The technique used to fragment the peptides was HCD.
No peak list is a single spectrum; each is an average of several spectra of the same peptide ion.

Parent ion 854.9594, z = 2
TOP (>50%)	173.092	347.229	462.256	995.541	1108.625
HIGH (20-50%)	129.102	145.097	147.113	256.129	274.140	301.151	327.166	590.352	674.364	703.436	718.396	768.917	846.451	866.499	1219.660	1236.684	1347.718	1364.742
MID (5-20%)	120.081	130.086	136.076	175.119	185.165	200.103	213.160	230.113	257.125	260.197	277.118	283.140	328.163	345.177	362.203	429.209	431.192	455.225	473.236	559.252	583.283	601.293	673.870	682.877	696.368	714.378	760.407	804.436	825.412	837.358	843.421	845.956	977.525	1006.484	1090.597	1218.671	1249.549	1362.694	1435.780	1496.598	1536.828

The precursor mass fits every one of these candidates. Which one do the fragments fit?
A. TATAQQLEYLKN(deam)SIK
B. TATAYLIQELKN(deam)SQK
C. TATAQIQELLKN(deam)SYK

Choose A, TATAQQLEYLKN(deam)SIK.

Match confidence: 99%
Annotated peaks:
462.256,y4
173.092,b2
1108.625,y9
995.541,y8
347.229,y3
327.166,b4-18
147.113,y1
1236.684,y10
129.102,y1-18
145.097,a2
866.499,y7
590.352,y5
274.140,b3
256.129,b3-18
768.917,y13^2
301.151,int(TAQ)
1219.660,y10-17
703.436,y6
1364.742,y11
674.364,y11-17^2
846.451,p-17^2
1347.718,y11-17
718.396,y12^2
200.103,int(AQ)
130.086,y1-17
260.197,y2
1435.780,y12
845.956,p-18^2
473.236,b5
455.225,b5-18
345.177,b4
257.125,int(QQ)
601.293,b6
283.140,int(TAQ-18)
136.076,Y immonium
1362.694,b12
328.163,int(AQQ)
583.283,b6-18
977.525,y8-18
760.407,y13-17^2
673.870,y11-18^2
1218.671,y10-18
682.877,y11^2
1536.828,y13
714.378,b7
429.209,int(TAQQ)
696.368,b7-18
843.421,b8
804.436,y14^2
825.412,b8-18
1006.484,b9